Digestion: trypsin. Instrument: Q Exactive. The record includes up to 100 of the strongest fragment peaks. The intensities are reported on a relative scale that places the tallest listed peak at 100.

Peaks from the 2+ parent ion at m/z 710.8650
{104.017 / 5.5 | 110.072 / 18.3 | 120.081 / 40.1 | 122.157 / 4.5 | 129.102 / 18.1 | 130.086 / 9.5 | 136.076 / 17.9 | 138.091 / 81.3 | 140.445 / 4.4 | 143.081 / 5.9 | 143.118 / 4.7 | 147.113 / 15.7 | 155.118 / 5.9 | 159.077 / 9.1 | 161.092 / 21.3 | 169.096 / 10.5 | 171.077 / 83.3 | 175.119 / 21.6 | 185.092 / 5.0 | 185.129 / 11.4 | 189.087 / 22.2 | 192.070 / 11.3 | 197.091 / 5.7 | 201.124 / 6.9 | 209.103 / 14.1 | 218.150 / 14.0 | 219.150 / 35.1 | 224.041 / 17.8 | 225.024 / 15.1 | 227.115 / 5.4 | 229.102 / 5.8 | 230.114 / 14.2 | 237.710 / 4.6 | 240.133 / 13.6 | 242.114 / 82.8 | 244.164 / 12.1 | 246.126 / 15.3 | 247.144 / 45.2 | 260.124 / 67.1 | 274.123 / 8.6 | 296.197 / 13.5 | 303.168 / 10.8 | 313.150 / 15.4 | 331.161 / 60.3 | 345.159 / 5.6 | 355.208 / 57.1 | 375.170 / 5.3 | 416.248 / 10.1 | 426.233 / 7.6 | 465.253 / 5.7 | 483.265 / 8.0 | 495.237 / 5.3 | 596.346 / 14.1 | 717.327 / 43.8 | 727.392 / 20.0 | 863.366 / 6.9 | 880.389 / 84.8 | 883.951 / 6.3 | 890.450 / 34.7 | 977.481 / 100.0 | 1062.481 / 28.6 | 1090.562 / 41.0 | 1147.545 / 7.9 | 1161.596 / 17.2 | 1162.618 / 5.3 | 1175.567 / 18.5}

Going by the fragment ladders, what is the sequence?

Taking the precursor at m/z 710.8650 with its charge of 2+, we get a neutral mass of 1419.715 Da.

y series, read from the C-terminus, beginning at water plus a proton (19.018):
y1 147.113: +128.095 = K
y2 218.150: +71.037 = A
y3 355.208: +137.058 = H
y4 483.265: +128.057 = Q
y5 596.346: +113.081 = L/I
y6 727.392: +131.046 = M
y7 890.450: +163.058 = Y
y8 977.481: +87.031 = S
y9 1090.562: +113.081 = L/I
y10 1161.596: +71.034 = A
From the end of the y ladder to the whole peptide (MH+): 259.13 = perhaps C + R, or K + M (order unknown)

Beginning at a proton (1.007), read the b ions from the N-terminus:
b2 189.087: +188.080 = perhaps G + M, or S + T (order unknown)
b3 260.124: +71.037 = A
b4 331.161: +71.037 = A

Partial sequence: [188.080 Da]AALSYMLQHAK. L is written for L/I.

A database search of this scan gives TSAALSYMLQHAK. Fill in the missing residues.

Gap 188.080 -> TS (188.080)
Peptide mass: 1419.718 Da (calculated).

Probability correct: 0.99
Assigned peaks: imm H (110.072), y1-H2O (129.102), y1-NH3 (130.086), imm Y (136.076), int. AA (143.081), y1 (147.113), int. SA (159.077), a2 (161.092), b2-H2O (171.077), int. AL (185.129), b2 (189.087), y2-NH3 (201.124), int. HA (209.103), y2 (218.150), int. SAA (230.114), b3-H2O (242.114), b3 (260.124), a4 (303.168), b4-H2O (313.150), b4 (331.161), y3 (355.208), b5-H2O (426.233), y4-H2O (465.253), y4 (483.265), y5 (596.346), y6 (727.392), y7 (890.450), y8 (977.481), y9 (1090.562), y10 (1161.596)